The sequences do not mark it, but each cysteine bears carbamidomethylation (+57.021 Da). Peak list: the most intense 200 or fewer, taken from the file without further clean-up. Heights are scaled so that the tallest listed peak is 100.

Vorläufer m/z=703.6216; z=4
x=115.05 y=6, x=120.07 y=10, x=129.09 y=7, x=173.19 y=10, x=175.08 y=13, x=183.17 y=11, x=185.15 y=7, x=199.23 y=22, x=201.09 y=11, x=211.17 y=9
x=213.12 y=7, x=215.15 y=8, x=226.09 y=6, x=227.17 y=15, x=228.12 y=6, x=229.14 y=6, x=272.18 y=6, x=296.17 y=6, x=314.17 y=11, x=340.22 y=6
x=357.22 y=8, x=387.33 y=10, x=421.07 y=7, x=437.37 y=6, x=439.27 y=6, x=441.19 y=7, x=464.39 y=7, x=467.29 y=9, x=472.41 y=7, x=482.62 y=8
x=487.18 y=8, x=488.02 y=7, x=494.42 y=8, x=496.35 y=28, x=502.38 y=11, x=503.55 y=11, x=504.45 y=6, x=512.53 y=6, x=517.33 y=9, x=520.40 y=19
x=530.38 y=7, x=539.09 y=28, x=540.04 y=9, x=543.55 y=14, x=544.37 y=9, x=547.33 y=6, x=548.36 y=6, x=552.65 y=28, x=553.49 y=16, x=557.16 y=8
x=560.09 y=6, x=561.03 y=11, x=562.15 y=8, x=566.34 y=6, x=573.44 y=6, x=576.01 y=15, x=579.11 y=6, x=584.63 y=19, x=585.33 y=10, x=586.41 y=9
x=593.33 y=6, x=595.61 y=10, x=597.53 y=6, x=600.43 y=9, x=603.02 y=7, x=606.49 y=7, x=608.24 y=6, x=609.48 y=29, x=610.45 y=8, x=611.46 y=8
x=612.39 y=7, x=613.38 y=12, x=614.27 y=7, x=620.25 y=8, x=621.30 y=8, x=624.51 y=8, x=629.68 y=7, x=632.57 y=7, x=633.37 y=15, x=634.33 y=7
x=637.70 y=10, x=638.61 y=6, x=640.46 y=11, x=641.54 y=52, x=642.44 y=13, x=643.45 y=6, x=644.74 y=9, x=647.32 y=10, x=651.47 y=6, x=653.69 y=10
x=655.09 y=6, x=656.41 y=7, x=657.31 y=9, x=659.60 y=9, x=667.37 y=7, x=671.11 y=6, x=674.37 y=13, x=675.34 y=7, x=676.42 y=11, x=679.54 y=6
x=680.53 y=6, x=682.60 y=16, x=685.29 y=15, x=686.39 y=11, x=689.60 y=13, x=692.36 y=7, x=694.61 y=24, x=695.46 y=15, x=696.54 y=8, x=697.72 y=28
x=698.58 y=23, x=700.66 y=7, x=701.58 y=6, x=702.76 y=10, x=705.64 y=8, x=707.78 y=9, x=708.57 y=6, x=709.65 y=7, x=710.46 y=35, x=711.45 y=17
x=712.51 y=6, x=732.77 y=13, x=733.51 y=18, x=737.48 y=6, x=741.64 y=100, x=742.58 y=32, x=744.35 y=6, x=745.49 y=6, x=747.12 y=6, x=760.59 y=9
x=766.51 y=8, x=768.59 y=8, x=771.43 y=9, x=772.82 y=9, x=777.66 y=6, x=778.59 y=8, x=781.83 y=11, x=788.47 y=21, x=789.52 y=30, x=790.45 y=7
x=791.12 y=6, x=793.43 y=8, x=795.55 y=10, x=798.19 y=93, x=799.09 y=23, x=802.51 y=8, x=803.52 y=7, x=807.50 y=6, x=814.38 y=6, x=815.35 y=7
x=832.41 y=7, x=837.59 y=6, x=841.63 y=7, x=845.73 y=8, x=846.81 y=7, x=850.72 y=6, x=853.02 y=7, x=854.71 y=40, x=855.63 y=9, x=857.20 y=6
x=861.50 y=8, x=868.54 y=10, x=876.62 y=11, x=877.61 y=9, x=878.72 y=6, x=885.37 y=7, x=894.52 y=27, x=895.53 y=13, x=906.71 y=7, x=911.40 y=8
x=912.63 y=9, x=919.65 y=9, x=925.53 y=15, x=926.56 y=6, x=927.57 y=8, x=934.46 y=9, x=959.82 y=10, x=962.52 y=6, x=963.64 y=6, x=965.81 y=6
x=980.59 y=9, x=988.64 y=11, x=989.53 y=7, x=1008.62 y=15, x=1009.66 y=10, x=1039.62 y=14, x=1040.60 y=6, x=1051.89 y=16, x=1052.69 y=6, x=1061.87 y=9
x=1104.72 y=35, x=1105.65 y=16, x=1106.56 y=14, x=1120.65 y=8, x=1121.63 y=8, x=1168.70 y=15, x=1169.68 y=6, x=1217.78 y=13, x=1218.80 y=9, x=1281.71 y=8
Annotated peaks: y1 at 175.08, y3 at 387.33, b10²⁺ at 496.35, y4 at 502.38, b12²⁺ at 609.48, b6 at 611.46, y11²⁺ at 641.54, y6 at 674.37, y6 M+1 at 675.34, b7 at 710.46, b7 M+1 at 711.45, y13²⁺ at 741.64, y7 at 788.47, y14²⁺ at 798.19, b8 at 807.50, y15²⁺ at 854.71, b9 at 894.52, b9 M+1 at 895.53, y8 at 925.53, y8 M+1 at 926.56, y17²⁺ at 959.82, y9 at 1039.62, y9 M+1 at 1040.60, y19²⁺ at 1051.89, b11 at 1104.72, b11 M+1 at 1105.65, y10 at 1168.70, b12 at 1217.78, b12 M+1 at 1218.80, y11 at 1281.71
Potential peptides: {"GSVTEHVPSPLILSILENHNGDDIVR": "very strong"}
Chemical formula: C122H199N35O41; Monoisotopic mass: 2810.4563 Da; Matched intensity: 30%; Protein match: Uncharacterized protein (TGME49_243200, A0A125YT41); Position in protein: 326-351; Protein's organism: Toxoplasma gondii

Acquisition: organism=Toxoplasma gondii. Digested with trypsin. Run on Orbitrap Eclipse. The fragment scans are low resolution (about ±0.5 m/z).